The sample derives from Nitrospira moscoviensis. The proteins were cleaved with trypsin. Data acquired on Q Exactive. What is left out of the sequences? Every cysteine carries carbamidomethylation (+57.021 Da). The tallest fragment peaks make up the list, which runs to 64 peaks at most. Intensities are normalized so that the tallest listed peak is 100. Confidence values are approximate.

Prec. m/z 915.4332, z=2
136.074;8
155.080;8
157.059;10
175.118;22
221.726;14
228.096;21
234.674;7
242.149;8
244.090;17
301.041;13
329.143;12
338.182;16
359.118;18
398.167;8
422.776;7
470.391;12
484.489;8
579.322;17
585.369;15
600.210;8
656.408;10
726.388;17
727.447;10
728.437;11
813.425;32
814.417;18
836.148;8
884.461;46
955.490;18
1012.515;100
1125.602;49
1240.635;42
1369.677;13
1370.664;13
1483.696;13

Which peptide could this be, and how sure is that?
SSATNEDLGAASFAGLYR
Confidence: 0.99

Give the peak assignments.
y1 +R 175.118
y2 +Y 338.182
y5 +AGL 579.322
y6 +F 726.388
y7 +S 813.425
y8 +A 884.461
y9 +A 955.490
y10 +G 1012.515
y11 +L 1125.602
y12 +D 1240.635
y13 +E 1369.677
y14 +N 1483.696
b2-H2O 157.059
b3-H2O 228.096
b4-H2O 329.143
LGA internal 242.149
NE internal 244.090
NED internal 359.118
immonium Y 136.074

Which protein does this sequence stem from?
Phosphoenolpyruvate synthase (ppsA, A0A0K2G7D9), residues 114 to 131.

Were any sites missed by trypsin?
None.

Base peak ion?
Ion y10 is the peak at m/z 1012.515: the last 10 residues (GAASFAGLYR), charge 1+.